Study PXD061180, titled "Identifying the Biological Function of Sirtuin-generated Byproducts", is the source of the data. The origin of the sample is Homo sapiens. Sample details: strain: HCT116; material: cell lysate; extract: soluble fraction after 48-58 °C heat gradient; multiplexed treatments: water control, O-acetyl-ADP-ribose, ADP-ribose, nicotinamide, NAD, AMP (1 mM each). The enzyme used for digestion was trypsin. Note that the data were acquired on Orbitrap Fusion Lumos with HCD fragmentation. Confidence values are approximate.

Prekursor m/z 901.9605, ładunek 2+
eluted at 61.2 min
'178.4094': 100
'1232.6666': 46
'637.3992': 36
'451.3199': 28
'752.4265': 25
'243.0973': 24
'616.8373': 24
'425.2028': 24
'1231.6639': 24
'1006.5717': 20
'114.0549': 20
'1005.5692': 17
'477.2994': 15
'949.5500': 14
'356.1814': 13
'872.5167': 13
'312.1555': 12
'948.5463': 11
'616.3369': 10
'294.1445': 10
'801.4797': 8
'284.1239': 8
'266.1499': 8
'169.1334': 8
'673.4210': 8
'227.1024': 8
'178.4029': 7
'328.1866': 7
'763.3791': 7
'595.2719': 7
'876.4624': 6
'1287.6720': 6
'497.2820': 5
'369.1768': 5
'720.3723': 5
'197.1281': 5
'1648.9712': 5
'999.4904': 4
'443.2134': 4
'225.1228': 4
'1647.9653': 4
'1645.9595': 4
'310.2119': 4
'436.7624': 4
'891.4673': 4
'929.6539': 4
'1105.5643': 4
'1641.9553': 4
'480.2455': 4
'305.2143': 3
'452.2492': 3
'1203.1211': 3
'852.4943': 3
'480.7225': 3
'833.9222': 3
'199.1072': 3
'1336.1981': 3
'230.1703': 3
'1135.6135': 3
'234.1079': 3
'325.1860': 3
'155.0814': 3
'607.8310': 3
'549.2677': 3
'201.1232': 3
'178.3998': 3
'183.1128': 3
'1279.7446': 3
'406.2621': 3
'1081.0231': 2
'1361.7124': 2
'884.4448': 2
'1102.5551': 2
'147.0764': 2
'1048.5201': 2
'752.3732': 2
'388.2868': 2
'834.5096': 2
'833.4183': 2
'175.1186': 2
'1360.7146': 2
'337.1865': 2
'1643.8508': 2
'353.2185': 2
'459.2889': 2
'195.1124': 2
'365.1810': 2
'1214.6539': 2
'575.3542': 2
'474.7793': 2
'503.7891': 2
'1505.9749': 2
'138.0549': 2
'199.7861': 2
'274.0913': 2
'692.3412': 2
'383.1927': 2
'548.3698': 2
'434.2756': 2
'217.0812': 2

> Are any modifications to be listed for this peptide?
Yes, it has acetylation on the N-terminus and a TMTpro tag on K13.

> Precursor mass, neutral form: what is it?
That works out to 1801.906 Da: (m/z − 1.00728) × 2.

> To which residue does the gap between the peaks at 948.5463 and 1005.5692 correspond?
The residue mass of glycine (G) is 57.0215, which matches the gap of 57.0229.

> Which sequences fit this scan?
[+42.0106]-AELSEPEGPVDWK[+304.2071]
Confidence: very strong
Close rivals: none

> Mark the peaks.
451.3199 (y1+ +K[+304.2071]), 637.3992 (y2+ +W), 752.4265 (y3+ +D), 948.5463 (y5+ +PV), 1005.5692 (y6+ +G), 1231.6639 (y8+ +PE), 616.3369 (y8++), 1360.7146 (y9+ +E), 114.0549 (b1+ +[+42.0106]-A), 243.0973 (b2+ +E), 356.1814 (b3+ +L), 443.2134 (b4+ +S), 425.2028 (b4-H2O+), 328.1866 (a3+), 284.1239 (int(PEG)), 312.1555 (int(PVD)), 369.1768 (int(GPVD)), 383.1927 (int(EGPV)), 480.2455 (int(PEGPV)), 595.2719 (int(PEGPVD)), 305.2143 (tag ion), 1006.5717 (y6+ iso1), 1361.7124 (y9+ iso1)